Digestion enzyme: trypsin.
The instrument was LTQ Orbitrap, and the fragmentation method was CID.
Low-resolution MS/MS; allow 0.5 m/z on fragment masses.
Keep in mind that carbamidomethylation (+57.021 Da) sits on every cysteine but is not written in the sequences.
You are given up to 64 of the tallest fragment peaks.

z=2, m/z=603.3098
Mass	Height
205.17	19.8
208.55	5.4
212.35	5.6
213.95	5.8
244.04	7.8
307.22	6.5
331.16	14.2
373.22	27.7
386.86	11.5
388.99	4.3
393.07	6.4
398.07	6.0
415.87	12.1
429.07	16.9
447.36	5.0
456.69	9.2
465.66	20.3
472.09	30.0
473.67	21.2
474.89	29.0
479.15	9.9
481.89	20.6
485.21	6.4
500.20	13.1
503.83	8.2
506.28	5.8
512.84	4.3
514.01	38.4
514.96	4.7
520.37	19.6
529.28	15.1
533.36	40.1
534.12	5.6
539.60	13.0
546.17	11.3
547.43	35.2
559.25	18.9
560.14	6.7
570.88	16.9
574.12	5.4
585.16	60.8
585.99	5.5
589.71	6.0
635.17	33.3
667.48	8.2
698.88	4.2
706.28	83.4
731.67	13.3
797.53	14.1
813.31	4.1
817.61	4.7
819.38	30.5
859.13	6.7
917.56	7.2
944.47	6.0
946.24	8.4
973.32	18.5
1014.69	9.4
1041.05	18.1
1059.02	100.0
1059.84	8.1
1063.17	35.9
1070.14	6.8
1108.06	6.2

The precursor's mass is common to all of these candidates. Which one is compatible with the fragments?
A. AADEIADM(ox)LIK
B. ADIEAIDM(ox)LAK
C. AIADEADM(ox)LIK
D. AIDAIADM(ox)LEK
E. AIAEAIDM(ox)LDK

A, i.e. AADEIADM(ox)LIK. b and y ions that find a matching peak: 12 for A, 6 for B, 8 for C, 3 for D and 3 for E.

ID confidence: 99%
Peaks accounted for: y3 at 373.22, b4 at 386.86, y8(2+) at 474.89, b5 at 500.20, y4 at 520.37, y5 at 635.17, y6 at 706.28, y7 at 819.38, b9 at 946.24, y9 at 1063.17